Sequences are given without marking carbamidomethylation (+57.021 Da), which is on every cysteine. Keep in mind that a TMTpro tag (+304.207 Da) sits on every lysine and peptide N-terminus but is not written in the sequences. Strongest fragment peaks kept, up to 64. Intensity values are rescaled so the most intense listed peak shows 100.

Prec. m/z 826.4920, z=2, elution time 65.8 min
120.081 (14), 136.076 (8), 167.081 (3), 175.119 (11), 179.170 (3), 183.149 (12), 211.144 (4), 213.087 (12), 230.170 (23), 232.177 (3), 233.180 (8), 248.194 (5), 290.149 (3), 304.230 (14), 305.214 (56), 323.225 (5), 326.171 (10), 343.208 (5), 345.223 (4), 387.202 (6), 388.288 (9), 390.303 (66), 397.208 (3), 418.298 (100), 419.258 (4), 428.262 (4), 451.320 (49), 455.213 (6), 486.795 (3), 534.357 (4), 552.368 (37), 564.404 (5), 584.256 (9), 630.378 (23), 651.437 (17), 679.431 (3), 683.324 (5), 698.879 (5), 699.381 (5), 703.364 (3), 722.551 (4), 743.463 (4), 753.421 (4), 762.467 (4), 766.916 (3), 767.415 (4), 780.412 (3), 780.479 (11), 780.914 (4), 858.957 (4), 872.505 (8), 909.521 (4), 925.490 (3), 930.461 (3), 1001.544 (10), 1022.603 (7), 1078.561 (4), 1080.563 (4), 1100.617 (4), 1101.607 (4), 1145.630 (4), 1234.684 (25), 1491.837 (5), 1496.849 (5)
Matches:
* LPDLEEVTK, probability 0.99
Molecular formula: C62[13C]14H128N12[15N]4O23; Explained intensity: 67%; Bond coverage: 7 of 8; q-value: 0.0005; From protein: Deoxyribonuclease-2-alpha (Dnase2, Q9QZK8); Position in protein: 197-205; Taxon: Rattus norvegicus; Residues the ladder does not order: P2-D3
Ion assignments:
b1: 418.298
a1: 390.303
whole tag: 305.214
y1: 451.320
y2: 552.368
y8: 1234.684
b3: 630.378
y3: 651.437
int PD: 213.087
y4: 780.479
b6: 1001.544
int PDL: 326.171
int PDLEE: 584.256
b5: 872.505
y6: 1022.603
int PDLE: 455.213
int PDLEEV: 683.324
y5: 909.521
b7: 1100.617
y4-H2O: 762.467
y2-H2O: 534.357
b4: 743.463

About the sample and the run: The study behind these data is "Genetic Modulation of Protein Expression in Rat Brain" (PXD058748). The analysed material came from Rattus norvegicus. Experimental condition: material: whole brain. The protease here was trypsin. Instrument: Orbitrap Fusion; fragmentation: HCD.